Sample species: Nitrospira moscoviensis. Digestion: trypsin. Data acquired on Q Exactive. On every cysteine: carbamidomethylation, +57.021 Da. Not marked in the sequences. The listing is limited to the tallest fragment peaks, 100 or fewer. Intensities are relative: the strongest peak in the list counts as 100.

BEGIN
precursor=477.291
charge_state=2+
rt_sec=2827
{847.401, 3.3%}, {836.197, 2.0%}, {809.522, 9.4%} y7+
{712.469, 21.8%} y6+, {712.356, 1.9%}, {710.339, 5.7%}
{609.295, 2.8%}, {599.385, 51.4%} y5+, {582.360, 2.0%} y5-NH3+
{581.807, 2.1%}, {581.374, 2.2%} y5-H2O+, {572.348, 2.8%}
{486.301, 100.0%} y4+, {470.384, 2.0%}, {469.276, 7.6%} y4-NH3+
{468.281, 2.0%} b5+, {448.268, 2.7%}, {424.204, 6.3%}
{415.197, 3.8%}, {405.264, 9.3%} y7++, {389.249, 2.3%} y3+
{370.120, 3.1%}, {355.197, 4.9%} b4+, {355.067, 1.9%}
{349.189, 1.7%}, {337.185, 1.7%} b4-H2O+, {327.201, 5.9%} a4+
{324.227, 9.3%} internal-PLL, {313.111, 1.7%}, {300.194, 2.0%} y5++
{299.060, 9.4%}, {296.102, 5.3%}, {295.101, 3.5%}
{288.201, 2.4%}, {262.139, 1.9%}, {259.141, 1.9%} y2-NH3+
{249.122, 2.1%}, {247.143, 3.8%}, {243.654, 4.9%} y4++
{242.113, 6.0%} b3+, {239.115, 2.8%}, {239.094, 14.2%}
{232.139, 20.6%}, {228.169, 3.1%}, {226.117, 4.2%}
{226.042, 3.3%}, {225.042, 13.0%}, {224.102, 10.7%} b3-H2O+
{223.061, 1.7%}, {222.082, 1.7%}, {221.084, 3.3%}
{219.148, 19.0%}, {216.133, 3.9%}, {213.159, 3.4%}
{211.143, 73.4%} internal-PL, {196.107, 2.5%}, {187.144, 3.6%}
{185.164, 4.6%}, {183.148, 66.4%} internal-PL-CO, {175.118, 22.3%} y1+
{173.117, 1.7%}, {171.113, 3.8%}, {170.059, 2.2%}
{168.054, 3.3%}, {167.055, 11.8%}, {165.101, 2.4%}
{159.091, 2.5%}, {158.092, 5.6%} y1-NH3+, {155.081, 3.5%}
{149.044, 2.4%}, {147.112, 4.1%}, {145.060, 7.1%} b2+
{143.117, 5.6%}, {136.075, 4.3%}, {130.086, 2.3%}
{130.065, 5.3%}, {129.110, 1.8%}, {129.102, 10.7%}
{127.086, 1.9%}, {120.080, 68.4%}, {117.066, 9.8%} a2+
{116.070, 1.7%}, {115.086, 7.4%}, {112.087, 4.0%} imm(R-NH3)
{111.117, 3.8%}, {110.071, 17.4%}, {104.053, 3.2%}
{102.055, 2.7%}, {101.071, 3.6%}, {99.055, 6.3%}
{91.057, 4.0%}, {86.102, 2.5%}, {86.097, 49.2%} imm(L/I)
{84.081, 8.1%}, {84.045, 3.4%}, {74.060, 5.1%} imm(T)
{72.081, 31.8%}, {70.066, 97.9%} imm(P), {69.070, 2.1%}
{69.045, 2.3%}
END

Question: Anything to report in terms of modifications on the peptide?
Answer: No reportable modification.

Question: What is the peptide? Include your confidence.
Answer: GSPLLPLTR
Match probability: 0.99

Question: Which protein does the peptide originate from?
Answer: Putative 23S rRNA methyltransferase RlmB (NITMOv2_3165, A0A0K2GFD9), residues 2 to 10.

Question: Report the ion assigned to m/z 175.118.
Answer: The peak at m/z 175.118 is y1+: the last residue (R), charge 1+.

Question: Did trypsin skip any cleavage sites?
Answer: Missed sites: 0.

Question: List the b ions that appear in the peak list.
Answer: b2, b3, b4 and b5.